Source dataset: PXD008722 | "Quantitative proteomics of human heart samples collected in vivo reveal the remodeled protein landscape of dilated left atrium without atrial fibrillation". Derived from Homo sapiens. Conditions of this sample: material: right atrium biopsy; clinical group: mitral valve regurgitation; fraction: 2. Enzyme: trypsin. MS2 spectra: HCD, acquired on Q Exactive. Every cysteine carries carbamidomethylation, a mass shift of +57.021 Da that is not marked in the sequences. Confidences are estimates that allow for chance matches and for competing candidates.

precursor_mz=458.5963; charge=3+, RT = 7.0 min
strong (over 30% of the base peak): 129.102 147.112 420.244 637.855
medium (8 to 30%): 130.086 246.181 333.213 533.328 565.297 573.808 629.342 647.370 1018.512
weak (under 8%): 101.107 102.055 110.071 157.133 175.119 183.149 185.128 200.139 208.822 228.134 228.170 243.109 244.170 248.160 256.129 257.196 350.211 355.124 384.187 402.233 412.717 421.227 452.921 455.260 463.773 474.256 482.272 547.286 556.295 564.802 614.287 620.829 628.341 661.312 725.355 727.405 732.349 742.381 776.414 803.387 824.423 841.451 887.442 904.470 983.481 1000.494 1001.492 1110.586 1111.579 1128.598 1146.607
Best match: VKKNQENISSVK
Estimated confidence: confident
Could also be: none in contention
Mods: none
Molecular formula: C58H104N18O20
Mass error: -0.3 ppm
Matched intensity: 82%
Protein: Nebulette (NEBL, O76041)
Protein's organism: Homo sapiens
Neutral mass: 1372.767 Da
Residues whose order the peaks leave open: none
Peak assignments: 129.102 y1-H2O, 420.244 y4, 637.855 y11++, 147.112 y1, 130.086 y1-NH3, 573.808 y10++, 647.370 y6, 533.328 y5, 1018.512 y9, 629.342 y11-NH3++, 246.181 y2, 333.213 y3, 565.297 y10-NH3++, 776.414 y7, 228.170 b2, 452.921 precursor-NH3+++, 841.451 b7, 200.139 internal NI-CO, 228.134 internal NI, 102.055 Imm-E, 257.196 internal KK, 1128.598 b10, 412.717 b7-NH3++, 101.107 Imm-K, 564.802 b10++, 421.227 b7++, 727.405 b6, 904.470 y8, 1111.579 b10-NH3, 1146.607 y10, 1001.492 y9-NH3, 824.423 b7-NH3, 402.233 y4-H2O, 1000.494 y9-H2O, 1110.586 b10-H2O, 243.109 internal NQ, 887.442 y8-NH3